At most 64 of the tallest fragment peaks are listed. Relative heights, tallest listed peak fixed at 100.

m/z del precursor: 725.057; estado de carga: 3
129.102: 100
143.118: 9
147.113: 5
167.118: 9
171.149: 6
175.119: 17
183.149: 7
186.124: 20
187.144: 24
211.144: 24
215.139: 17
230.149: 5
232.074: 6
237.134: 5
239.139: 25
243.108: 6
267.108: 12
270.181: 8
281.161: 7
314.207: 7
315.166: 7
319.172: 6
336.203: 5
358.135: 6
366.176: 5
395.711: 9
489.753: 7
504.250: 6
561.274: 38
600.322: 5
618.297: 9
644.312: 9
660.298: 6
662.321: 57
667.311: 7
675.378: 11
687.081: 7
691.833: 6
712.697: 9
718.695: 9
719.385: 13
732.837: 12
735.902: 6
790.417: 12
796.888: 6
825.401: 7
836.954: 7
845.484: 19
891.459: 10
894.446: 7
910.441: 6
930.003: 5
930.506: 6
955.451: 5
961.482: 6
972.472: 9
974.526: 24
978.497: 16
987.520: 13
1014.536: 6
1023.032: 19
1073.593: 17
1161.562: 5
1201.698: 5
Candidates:
1) KADSVANQGTKVEGITNQGKK [secure, 99%]
PTMs: none
Formula: C90H157N29O33
Neutral mass: 2172.149 Da
Order not shown by the fragments: S4-V5, A6-T10, G14-I15, T16-K20
Assigned peaks:
129.102: 100 "y1-18"
143.118: 9 "unknown"
147.113: 5 "y1"
167.118: 9 "unknown"
171.149: 6 "unknown"
175.119: 17 "unknown"
183.149: 7 "unknown"
186.124: 20 "unknown"
187.144: 24 "unknown"
211.144: 24 "unknown"
215.139: 17 "unknown"
230.149: 5 "unknown"
232.074: 6 "unknown"
237.134: 5 "unknown"
239.139: 25 "unknown"
243.108: 6 "unknown"
267.108: 12 "unknown"
270.181: 8 "unknown"
281.161: 7 "unknown"
314.207: 7 "unknown"
315.166: 7 "b3"
319.172: 6 "unknown"
336.203: 5 "unknown"
358.135: 6 "unknown"
366.176: 5 "unknown"
395.711: 9 "unknown"
489.753: 7 "unknown"
504.250: 6 "unknown"
561.274: 38 "unknown"
600.322: 5 "b12^2"
618.297: 9 "unknown"
644.312: 9 "unknown"
660.298: 6 "unknown"
662.321: 57 "unknown"
667.311: 7 "unknown"
675.378: 11 "y6"
687.081: 7 "unknown"
691.833: 6 "unknown"
712.697: 9 "unknown"
718.695: 9 "unknown"
719.385: 13 "p-17^3"
732.837: 12 "unknown"
735.902: 6 "y14-17^2"
790.417: 12 "unknown"
796.888: 6 "unknown"
825.401: 7 "unknown"
836.954: 7 "y16^2"
845.484: 19 "y8"
891.459: 10 "unknown"
894.446: 7 "unknown"
910.441: 6 "unknown"
930.003: 5 "y18^2"
930.506: 6 "y18^2 M+1"
955.451: 5 "b10-17"
961.482: 6 "unknown"
972.472: 9 "b10"
974.526: 24 "y9"
978.497: 16 "unknown"
987.520: 13 "y19^2"
1014.536: 6 "unknown"
1023.032: 19 "y20^2"
1073.593: 17 "y10"
1161.562: 5 "unknown"
1201.698: 5 "y11"

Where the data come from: Sample origin: Homo sapiens. Sample details: clinical group: histologically normal; time: fetal; material: heart; extract: basic reversed-phase peptide fractionation; method: basic reversed-phase fractionation, LTQ Orbitrap Elite; fraction: 10. Proteins were subjected to digestion with trypsin. Which fragmentation method? HCD.